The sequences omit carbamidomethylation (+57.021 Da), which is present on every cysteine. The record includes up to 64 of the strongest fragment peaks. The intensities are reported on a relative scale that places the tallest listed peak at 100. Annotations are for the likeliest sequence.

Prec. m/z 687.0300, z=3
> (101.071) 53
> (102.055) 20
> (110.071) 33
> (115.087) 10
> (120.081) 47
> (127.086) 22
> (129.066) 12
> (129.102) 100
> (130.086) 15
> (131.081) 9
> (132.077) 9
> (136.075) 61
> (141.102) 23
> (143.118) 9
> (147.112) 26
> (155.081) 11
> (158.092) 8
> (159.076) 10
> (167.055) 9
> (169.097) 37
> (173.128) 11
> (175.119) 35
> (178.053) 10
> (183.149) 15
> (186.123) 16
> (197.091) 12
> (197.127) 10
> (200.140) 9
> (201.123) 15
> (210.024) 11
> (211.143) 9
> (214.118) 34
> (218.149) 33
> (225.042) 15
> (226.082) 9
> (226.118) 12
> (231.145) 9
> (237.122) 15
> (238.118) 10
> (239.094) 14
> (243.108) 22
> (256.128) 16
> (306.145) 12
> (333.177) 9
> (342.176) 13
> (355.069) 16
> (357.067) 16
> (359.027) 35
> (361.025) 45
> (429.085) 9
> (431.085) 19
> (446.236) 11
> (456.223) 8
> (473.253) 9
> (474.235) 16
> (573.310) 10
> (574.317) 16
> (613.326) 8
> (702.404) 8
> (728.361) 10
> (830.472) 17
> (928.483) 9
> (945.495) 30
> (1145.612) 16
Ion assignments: y1 147.112; y2 218.149; y3 333.177; y6 574.317; y9 830.472; y10 945.495; y10²⁺ 473.253; y12 1145.612; y12²⁺ 573.310; b2 214.118; b3 342.176; y1-H2O 129.102; y1-NH3 130.086; y2-H2O 200.140; y2-NH3 201.123; b2-NH3 197.091; a2 186.123; PAS-H2O internal 238.118; PAS internal 256.128; ASF internal 306.145; PASFA internal 474.235; Q immonium 101.071; F immonium 120.081
Top candidate: VNQPASFAVSLN[+0.9840]GAKGAIDAK
Chance of being right: 99%
PTMs: deamidation on N12
Elemental formula: C90H147N25O30
Error: -3.1 ppm
Intensity explained: 44%
Bonds covered: 9 of 20
Taxon: Homo sapiens
Stretches of unproven order: V1-N2, P4-V9, S10-L11, G13-K15, G16-I18

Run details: The biological material was derived from Homo sapiens. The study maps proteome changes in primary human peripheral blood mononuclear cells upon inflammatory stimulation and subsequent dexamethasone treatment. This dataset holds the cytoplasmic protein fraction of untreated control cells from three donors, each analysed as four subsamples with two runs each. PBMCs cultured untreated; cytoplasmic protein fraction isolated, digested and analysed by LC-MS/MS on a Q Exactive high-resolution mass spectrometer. Sample conditions: material: peripheral blood mononuclear cells; treatment: untreated control; extract: cytoplasmic proteins; method: LC-MS/MS, Q Exactive. enzyme=trypsin. Ions fragmented via HCD.